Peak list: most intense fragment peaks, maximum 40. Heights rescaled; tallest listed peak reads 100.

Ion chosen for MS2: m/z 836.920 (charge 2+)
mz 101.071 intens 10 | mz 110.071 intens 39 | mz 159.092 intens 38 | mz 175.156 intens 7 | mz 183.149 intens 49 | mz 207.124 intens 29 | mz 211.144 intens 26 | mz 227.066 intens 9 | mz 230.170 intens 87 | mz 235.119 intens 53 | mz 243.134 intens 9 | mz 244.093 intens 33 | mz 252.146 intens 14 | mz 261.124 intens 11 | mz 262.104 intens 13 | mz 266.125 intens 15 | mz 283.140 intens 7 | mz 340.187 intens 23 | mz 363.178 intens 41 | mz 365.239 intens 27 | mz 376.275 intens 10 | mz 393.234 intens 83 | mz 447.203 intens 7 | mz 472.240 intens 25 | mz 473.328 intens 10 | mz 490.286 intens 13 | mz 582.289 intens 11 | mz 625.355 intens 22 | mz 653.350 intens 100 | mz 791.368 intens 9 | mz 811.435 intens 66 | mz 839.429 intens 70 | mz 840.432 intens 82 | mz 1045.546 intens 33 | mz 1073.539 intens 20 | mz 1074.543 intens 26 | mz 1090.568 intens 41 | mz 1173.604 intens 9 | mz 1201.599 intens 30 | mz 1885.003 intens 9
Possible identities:
1. (tmt)-YPYWPHQPIEN, firm
Modified residues: a TMT 6/10/11-plex tag on the N-terminus
Molecular formula: C78[13C]4H110N17[15N]O20
Share of listed intensity explained: 84%
Backbone bonds with an ion: 7 of 10
Precursor neutral mass: 1671.825 Da
Termini: one end was not made by the enzyme
Stretches of unproven order: P5-H6, P8-I9, E10-N11
Ion assignments: 101.071 [Q immonium], 110.071 [H immonium], 159.092 [W immonium], 183.149 [PI-CO internal], 207.124 [PH-CO internal], 211.144 [PI internal], 230.170 [tag ion], 235.119 [PH internal], 243.134 [IE internal], 244.093 [y2-H2O], 261.124 [PY internal], 262.104 [y2], 266.125 [HQ internal], 340.187 [PIE internal], 363.178 [PHQ internal], 365.239 [a1], 393.234 [b1], 447.203 [PYW internal], 472.240 [y4], 490.286 [b2], 582.289 [y5-H2O], 625.355 [a3], 653.350 [b3], 811.435 [a4], 839.429 [b4], 1045.546 [a6], 1073.539 [b6], 1074.543 [b6 M+1], 1173.604 [a7], 1201.599 [b7]

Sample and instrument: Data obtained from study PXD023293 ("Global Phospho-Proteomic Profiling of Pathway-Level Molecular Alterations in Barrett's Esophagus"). The sample originates from Homo sapiens. Pilot study mapping proteome and phosphoproteome changes in Barrett's esophagus lesions versus paired adjacent normal squamous tissue and biopsies from non-Barrett's patients. Two cohorts of ten biopsies each (discovery, deeply fractionated; validation, shallow) were TMT-multiplexed, with phosphopeptide enrichment. Sample conditions: material: esophageal biopsy; multiplexed: Barrett's esophagus, paired adjacent normal and non-Barrett's control biopsies. Enzymatic digestion was performed using trypsin. Instrument = Q Exactive HF-X. These are deconvoluted peaks, so an ion of higher charge, the precursor included, can appear at its 1+ m/z.